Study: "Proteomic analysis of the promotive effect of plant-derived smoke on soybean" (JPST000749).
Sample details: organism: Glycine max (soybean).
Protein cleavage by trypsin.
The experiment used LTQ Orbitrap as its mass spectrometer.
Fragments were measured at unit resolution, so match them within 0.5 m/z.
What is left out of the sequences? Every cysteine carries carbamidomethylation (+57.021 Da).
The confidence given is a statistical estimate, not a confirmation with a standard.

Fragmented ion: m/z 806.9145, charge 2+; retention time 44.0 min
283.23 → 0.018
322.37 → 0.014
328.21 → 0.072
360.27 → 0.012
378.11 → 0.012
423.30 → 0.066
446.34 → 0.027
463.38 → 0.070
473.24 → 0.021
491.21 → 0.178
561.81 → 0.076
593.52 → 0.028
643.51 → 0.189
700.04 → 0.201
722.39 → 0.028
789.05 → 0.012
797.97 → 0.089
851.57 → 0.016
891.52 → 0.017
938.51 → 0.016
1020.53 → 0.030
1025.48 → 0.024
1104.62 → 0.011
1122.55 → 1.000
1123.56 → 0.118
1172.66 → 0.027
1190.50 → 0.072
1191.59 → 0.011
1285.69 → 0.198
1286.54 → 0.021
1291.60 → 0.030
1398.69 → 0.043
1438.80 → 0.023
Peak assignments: y3 = 423.30 | y5 = 593.52 | y6 = 722.39 | y9 = 1025.48 | y10 = 1122.55 | y10^2 = 561.81 | y11 = 1285.69 | y11^2 = 643.51 | y12 = 1398.69 | y12^2 = 700.04 | b3 = 328.21 | b4 = 491.21 | b8 = 891.52 | b9 = 1020.53 | b11 = 1190.50 | b12 = 1291.60 | b13 = 1438.80 | y10-H2O = 1104.62 | b4-H2O = 473.24 | b11-H2O = 1172.66 | a4 = 463.38 | parent-H2O^2 = 797.97 | y10+i = 1123.56 | b11+i = 1191.59 | y11+i = 1286.54
Shortlist: {"TLLYPSSEEGLTFR": 0.99}
Precursor error: +0.0 ppm
Cleavages seen: 9 of 13
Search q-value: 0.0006
Measured neutral mass: 1611.814 Da
Specificity: one end was not made by the enzyme
Stretches of unproven order: T1-L2, S6-E8, G10-L11